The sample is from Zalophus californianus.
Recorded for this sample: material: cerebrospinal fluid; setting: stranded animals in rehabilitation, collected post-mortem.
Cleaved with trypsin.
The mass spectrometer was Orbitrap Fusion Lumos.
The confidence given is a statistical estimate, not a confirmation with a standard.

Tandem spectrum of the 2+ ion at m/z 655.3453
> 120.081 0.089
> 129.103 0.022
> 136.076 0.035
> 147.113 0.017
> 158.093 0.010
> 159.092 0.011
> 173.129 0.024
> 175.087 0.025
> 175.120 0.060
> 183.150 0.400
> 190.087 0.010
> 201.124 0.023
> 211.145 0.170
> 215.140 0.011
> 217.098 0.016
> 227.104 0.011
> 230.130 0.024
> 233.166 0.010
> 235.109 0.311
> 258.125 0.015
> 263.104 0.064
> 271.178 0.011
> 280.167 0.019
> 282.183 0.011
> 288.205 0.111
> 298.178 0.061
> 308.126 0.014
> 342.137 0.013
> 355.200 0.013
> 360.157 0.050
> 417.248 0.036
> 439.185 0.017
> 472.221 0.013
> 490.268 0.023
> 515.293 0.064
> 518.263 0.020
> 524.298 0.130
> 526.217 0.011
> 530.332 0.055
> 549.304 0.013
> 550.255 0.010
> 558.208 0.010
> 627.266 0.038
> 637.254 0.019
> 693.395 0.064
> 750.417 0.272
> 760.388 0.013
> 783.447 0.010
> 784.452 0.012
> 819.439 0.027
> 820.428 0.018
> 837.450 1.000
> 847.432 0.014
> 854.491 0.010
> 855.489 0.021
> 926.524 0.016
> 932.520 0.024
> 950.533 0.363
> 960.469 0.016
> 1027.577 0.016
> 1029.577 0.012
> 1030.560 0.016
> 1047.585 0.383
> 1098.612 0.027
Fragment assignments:
m/z 175.120: y(1)
m/z 288.205: y(2)
m/z 417.248: y(3)
m/z 530.332: y(4)
m/z 693.395: y(5)
m/z 750.417: y(6)
m/z 837.450: y(7)
m/z 950.533: y(8)
m/z 1047.585: y(9)
m/z 524.298: y(9)++
m/z 263.104: b(2)
m/z 360.157: b(3)
m/z 158.093: y(1)-NH3
m/z 271.178: y(2)-NH3
m/z 819.439: y(7)-H2O
m/z 820.428: y(7)-NH3
m/z 932.520: y(8)-H2O
m/z 1029.577: y(9)-H2O
m/z 1030.560: y(9)-NH3
m/z 515.293: y(9)-H2O++
m/z 235.109: a(2)
m/z 173.129: int. LS-CO
m/z 183.150: int. PL-CO
m/z 201.124: int. LS
m/z 211.145: int. PL
m/z 280.167: int. PLS-H2O
m/z 298.178: int. PLS
m/z 308.126: int. SGY
m/z 355.200: int. PLSG
m/z 518.263: int. PLSGY
m/z 120.081: immonium F
m/z 136.076: immonium Y
Ranked matches:
#1 DFPLSGYIELR [secure]
PTMs: none
Elemental formula: C61H92N14O18
Explained intensity: 89%
Backbone bonds with an ion: 9 of 10
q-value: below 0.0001
Protein match: NADH dehydrogenase [ubiquinone] iron-sulfur protein 3, mitochondrial (NDUFS3, A0A6J2BWN7)
Residues whose order the peaks leave open: D1-F2